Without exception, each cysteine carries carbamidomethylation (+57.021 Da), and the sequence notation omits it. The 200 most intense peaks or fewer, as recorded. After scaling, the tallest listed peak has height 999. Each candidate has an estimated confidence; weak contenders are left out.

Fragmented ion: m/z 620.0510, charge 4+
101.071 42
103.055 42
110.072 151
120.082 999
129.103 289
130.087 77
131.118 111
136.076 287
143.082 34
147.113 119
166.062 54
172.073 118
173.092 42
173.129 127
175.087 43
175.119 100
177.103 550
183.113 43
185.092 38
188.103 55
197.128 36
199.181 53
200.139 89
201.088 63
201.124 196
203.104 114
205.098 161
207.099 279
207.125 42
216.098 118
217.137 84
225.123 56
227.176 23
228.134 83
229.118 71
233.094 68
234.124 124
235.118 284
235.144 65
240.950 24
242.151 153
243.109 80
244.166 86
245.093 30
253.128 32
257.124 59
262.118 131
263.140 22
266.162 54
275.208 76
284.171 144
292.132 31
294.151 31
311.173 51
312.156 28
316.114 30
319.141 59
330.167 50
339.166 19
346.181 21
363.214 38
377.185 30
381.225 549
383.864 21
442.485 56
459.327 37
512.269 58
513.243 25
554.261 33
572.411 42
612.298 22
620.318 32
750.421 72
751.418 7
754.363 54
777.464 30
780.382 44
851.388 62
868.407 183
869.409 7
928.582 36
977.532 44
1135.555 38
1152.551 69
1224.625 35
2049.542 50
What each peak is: 147.113 -> y1 | 284.171 -> y2 | 381.225 -> y3 | 512.269 -> y4 | 754.363 -> y6 | 868.407 -> y7 | 1152.551 -> y10 | 612.298 -> y11++ | 205.098 -> b2 | 319.141 -> b3 | 129.103 -> y1-H2O | 130.087 -> y1-NH3 | 266.162 -> y2-H2O | 363.214 -> y3-H2O | 312.156 -> y5-NH3++ | 851.388 -> y7-NH3 | 177.103 -> a2 | 172.073 -> GN internal | 173.092 -> TA internal | 188.103 -> NT-CO internal | 200.139 -> IN-CO internal | 201.124 -> DL-CO internal | 207.125 -> PH-CO internal | 216.098 -> NT internal | 228.134 -> IN internal | 229.118 -> DL internal | 233.094 -> TM internal | 234.124 -> FN-CO internal | 235.118 -> PH internal | 243.109 -> NQ internal | 262.118 -> FN internal | 330.167 -> DLT internal | 346.181 -> LTM internal | 101.071 -> immonium Q | 110.072 -> immonium H | 120.082 -> immonium F | 869.409 -> y7 isotope
Peptide: GFNFDLTMINTAGNINNQMPHK
Posterior probability: 0.90
Share of listed intensity explained: 64%
Backbone bonds with an ion: 10 of 21
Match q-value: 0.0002
Observed mass: 2476.175 Da
Order not fixed by the main ion series: G1-F2, F4-T11, G13-I15, N17-Q18

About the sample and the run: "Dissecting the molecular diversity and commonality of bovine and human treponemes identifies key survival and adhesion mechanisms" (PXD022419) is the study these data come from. Recorded for this sample: material: cell pellet. The sample was digested using trypsin. MS instrument: Q Exactive.